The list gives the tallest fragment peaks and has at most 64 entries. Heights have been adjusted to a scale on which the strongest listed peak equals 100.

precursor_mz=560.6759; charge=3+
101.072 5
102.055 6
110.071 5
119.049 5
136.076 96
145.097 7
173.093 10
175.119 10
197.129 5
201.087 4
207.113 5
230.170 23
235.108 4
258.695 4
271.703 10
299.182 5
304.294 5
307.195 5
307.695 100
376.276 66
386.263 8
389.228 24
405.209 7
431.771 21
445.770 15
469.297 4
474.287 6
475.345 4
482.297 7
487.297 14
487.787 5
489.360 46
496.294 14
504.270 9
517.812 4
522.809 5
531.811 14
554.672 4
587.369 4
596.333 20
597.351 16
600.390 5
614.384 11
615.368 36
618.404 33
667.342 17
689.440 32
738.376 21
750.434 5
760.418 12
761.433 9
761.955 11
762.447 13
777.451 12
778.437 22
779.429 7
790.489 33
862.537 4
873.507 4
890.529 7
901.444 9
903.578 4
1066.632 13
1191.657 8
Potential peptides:
  [+229.1629]-RLDYITAEIK[+229.1629] | very high, 99%
Modified residues: a TMT 6/10/11-plex tag on the N-terminus and a TMT 6/10/11-plex tag on K10 | Elemental formula: C71[13C]8H132N16[15N]2O21 | Share of listed intensity explained: 68% | Protein match: Prefoldin subunit 6 (Pfdn6, F7EQJ2) | Residues the ladder does not order: R1-D3
Peak labels:
| m/z | ion |
|---|---|
| 102.055 | imm(E) |
| 136.076 | imm(Y) |
| 145.097 | internal-TA-CO |
| 173.093 | internal-TA |
| 201.087 | internal-AE |
| 230.170 | tag ion |
| 299.182 | b3-NH3^2+ |
| 307.695 | b3^2+ |
| 376.276 | y1 |
| 389.228 | b4^2+ |
| 445.770 | b5^2+ |
| 489.360 | y2 |
| 496.294 | b6^2+ |
| 522.809 | b7-H2O^2+ |
| 531.811 | b7^2+ |
| 554.672 | precursor-H2O^3+ |
| 596.333 | b8^2+ |
| 597.351 | b3-NH3 |
| 600.390 | y3-H2O |
| 614.384 | b3 |
| 618.404 | y3 |
| 689.440 | y4 |
| 760.418 | b4-NH3 |
| 777.451 | b4 |
| 790.489 | y5 |
| 862.537 | a5 |
| 873.507 | b5-NH3 |
| 890.529 | b5 |
| 903.578 | y6 |
| 1066.632 | y7 |
| 1191.657 | b8 |
Looks chimeric with: [+229.1629]-GVTQYYAYVTER, 3+, precursor 560.29. Ions: y1 175.119, b2 386.263, y3 405.209, b4 615.368, y5 667.342, y6 738.376, y7 901.444

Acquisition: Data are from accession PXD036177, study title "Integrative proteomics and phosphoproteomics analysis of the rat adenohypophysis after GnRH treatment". Source organism: Rattus norvegicus. The sample: material: adenohypophysis; multiplexed conditions: negative control and GnRH (gonadorelin) treated. The sample was digested using trypsin. Recorded with HCD fragmentation (instrument: Q Exactive HF).